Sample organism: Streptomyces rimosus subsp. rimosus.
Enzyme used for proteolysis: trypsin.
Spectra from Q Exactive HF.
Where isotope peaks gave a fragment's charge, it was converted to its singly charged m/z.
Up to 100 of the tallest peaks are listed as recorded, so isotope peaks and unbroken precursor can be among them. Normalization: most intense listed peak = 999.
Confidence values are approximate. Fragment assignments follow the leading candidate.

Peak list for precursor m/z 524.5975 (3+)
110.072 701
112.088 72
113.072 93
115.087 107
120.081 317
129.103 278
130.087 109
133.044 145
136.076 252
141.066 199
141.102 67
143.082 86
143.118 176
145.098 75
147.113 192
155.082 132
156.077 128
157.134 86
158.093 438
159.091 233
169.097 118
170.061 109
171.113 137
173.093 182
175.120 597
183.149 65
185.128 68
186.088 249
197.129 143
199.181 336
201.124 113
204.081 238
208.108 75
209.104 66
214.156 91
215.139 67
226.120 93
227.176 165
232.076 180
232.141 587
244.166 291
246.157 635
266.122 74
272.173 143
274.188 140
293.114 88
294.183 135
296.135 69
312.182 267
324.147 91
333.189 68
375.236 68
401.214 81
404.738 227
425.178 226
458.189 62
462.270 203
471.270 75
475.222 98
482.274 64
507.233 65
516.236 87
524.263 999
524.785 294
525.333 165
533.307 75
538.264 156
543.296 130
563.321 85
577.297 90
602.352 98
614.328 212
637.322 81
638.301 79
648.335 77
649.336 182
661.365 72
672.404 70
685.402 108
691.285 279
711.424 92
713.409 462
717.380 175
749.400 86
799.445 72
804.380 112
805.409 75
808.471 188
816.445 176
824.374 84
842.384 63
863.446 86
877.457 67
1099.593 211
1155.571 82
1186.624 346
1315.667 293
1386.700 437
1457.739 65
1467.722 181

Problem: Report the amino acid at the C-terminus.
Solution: R = arginine.

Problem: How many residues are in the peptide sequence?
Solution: The peptide is 15 residues long.

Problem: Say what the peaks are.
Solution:
  175.120 y1 +R
  232.141 y2 +G
  713.409 y6
  1099.593 y10
  1186.624 y11 +S
  1315.667 y12 +E
  1386.700 y13 +A
  1457.739 y14 +A
  186.088 b2 +NA
  649.336 y12-H2O²⁺
  158.093 a2
  482.274 internal-DLRP
  112.088 R-NH3 immonium

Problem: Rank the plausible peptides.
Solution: NAAESGITDLRPDGR
Confidence: almost certain
Also possible: none

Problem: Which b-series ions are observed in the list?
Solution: b2.

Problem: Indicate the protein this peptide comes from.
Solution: Bifunctional phosphoglucose/phosphomannose isomerase (SRIMR7_25100, A0ABY3ZAF5), residues 38 to 52.

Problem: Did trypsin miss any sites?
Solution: Missed cleavages: none.

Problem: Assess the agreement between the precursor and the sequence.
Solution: By calculation the m/z is 524.5973, which means an error of +0.5 ppm.